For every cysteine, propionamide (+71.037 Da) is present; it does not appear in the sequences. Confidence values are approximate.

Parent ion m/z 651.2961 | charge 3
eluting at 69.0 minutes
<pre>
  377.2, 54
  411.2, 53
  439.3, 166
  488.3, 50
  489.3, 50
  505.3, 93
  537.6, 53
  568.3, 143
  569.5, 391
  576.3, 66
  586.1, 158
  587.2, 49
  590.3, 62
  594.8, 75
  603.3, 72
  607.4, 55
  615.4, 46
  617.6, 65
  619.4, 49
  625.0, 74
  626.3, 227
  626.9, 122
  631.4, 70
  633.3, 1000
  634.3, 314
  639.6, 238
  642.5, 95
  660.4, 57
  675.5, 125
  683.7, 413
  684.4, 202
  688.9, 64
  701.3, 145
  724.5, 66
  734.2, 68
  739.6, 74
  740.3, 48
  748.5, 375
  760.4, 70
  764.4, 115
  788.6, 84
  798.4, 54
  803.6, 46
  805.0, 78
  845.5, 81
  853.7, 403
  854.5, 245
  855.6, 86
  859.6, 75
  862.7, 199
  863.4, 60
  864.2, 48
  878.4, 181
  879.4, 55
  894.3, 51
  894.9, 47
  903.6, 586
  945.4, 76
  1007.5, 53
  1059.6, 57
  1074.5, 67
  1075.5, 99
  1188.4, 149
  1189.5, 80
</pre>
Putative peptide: EVDLEDPFENMGAQMVK, 0.99
PTMs: none
Molecular formula: C83H130N20O30S2
Theoretical neutral mass: 1950.8703 Da
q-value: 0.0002
Order taken from the database: E1-V2
Peak identities: y6 (633.3), b16²⁺ (903.6), y12²⁺ (683.7), b15²⁺ (853.7), y13²⁺ (748.5), y6 isotope (634.3), y11²⁺ (626.3), y15²⁺ (862.7), y8 (878.4), b10 (1188.4), b6 (701.3), b5-H2O (568.3), y7 (764.4), y4 (505.3), b14²⁺ (788.6), b10 isotope (1189.5), y14²⁺ (805.0), b8 (945.4), b10²⁺ (594.8), b9 (1074.5), y5 (576.3), b12²⁺ (688.9), b11²⁺ (660.4), y8 isotope (879.4), b7 (798.4), y3 (377.2), y9 (1007.5), y6-H2O (615.4)

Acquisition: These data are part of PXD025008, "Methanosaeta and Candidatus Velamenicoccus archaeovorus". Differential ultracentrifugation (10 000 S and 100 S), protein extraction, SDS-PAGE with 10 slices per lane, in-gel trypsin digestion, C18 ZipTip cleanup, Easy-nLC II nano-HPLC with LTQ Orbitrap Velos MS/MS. The sample: run type: fraction series; organism: Methanosaeta and Candidatus Velamenicoccus archaeovorus (enrichment culture); material: cells; medium: methanogenic medium with limonene as carbon source; extract: 10 000 S pellet (10kS cells); fraction: gel slice 02. Enzyme used for proteolysis: trypsin. The instrument was LTQ Orbitrap Velos, and the fragmentation method was CID. Fragment masses are of low resolution, good to about 0.5 m/z.